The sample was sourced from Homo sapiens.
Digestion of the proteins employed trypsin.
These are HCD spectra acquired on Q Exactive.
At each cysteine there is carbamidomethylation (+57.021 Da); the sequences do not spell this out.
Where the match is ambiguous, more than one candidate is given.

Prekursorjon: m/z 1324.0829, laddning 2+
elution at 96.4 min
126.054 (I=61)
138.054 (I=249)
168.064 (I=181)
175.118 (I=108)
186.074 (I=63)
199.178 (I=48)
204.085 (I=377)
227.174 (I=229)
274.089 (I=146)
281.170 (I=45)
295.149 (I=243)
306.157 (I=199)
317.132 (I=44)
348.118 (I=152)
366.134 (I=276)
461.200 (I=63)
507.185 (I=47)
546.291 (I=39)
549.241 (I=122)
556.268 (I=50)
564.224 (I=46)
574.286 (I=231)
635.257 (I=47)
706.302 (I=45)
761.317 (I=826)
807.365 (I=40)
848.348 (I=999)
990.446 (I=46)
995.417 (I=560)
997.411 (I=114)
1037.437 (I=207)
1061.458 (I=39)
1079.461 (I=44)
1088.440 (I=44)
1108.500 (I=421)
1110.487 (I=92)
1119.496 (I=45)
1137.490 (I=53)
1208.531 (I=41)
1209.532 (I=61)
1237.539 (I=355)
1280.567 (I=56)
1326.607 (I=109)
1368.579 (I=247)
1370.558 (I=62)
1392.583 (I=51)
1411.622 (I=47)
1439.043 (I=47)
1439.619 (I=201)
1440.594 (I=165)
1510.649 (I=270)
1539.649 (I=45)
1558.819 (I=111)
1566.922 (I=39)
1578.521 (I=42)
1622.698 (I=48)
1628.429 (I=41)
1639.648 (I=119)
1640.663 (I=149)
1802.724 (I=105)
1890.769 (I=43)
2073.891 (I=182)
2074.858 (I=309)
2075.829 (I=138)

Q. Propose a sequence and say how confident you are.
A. LLMDTPSSYEAAMELFSPDQDMR
Confidence: confident, 99%

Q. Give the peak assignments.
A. y1+ = 175.118, a2+ = 199.178, b2+ = 227.174, y2+ = 306.157, MDT internal = 348.118, LMDT internal = 461.200, a5+ = 546.291, y4+ = 549.241, PSSYE internal = 564.224, b5+ = 574.286, PSSYEA internal = 635.257, y6+ = 761.317, y7+ = 848.348, b9-H2O+ = 990.446, y8+ = 995.417, y18++ = 1037.437, y9+ = 1108.500, b10-H2O+ = 1119.496, b11+ = 1208.531, b11+ iso1 = 1209.532, y10+ = 1237.539, y11+ = 1368.579, y12+ = 1439.619, y13+ = 1510.649, b14+ = 1539.649

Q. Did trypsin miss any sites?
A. Missed cleavages: none.

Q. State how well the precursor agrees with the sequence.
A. The computed m/z is 1324.0899; the error is therefore -5.3 ppm.